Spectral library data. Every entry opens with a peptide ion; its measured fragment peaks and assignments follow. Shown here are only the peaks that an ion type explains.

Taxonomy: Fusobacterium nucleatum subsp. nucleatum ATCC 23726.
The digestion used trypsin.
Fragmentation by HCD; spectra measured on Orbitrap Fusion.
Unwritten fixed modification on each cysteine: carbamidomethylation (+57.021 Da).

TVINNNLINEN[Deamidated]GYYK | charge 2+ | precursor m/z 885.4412
147.112 21 y_1
173.128 100 a_2
183.114 9 b_2-H2O
200.139 15 int IN-CO
201.123 82 b_2
228.136 12 int IN
229.094 27 int NN
244.092 9 int NE
310.177 31 y_2
342.180 14 int INN
343.139 18 int NNN
428.246 8 b_4
456.219 20 y_3-NH3
473.235 16 y_3
525.270 12 b_5-NH3
530.260 54 y_4
645.292 59 y_5
774.333 23 y_6
871.349 15 y_7-NH3
888.378 78 y_7
1001.457 47 y_8
1114.533 22 y_9
1228.593 13 y_10
1342.631 11 y_11
1456.670 15 y_12
Confidence: near certain

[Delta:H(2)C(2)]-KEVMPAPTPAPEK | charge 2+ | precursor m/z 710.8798
127.123 26 a_1
129.102 13 y_1-H2O
130.085 5 y_1-NH3
147.112 15 y_1
155.118 38 b_1
169.096 6 int PA
199.107 11 int PT
227.103 21 int PE
256.169 4 a_2
258.144 7 y_2-H2O
266.150 13 b_2-H2O
276.155 9 y_2
284.161 27 b_2
365.219 10 b_3-H2O
366.208 10 b_3-NH3
367.199 23 int PAPT
373.209 100 y_3
383.230 26 b_3
444.249 8 y_4
486.277 13 a_4
497.245 14 b_4-NH3
514.271 35 b_4
535.290 19 int PAPTPA
541.300 64 y_5
665.334 10 b_6-NH3
682.359 20 b_6
702.367 21 prec-NH3^2
721.382 6 y_7-H2O
739.400 39 y_7
810.437 13 y_8
862.451 6 b_8-H2O
863.442 9 b_8-NH3
880.463 11 b_8
889.477 7 y_9-H2O
907.492 99 y_9
1038.537 25 y_10
1048.555 14 b_10
1137.601 22 y_11
1266.656 8 y_12
Confidence: very likely